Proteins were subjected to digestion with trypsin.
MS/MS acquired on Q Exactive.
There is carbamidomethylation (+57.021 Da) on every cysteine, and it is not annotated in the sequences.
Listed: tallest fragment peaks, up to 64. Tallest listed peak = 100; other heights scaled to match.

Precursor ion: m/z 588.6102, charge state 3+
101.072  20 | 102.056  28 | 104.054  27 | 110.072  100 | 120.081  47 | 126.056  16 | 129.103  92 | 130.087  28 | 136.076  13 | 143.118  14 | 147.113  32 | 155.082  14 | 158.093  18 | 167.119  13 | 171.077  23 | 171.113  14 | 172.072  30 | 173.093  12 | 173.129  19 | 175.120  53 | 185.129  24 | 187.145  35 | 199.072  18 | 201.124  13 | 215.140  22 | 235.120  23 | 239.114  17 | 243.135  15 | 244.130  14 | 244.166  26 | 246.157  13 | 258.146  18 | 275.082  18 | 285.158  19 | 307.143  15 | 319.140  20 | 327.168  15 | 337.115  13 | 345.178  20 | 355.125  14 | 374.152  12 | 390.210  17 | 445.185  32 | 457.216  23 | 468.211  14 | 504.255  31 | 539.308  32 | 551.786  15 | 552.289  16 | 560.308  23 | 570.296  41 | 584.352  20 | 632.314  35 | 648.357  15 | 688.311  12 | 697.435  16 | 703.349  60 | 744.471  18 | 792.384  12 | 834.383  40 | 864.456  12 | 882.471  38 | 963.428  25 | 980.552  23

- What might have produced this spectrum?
  CGGVAVSGLEMAQNSQR, probability 0.99

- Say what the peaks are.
  y1+: 175.120
y3+: 390.210
y4+: 504.255
y5+: 632.314
y6+: 703.349
y7+: 834.383
y8+: 963.428
b3+: 275.082
b4+: 374.152
b5+: 445.185
b8+: 688.311
y1-NH3+: 158.093
int(VSG): 244.130
int(AVS): 258.146
int(GGVA): 285.158
immonium Q: 101.072
immonium E: 102.056
immonium M: 104.054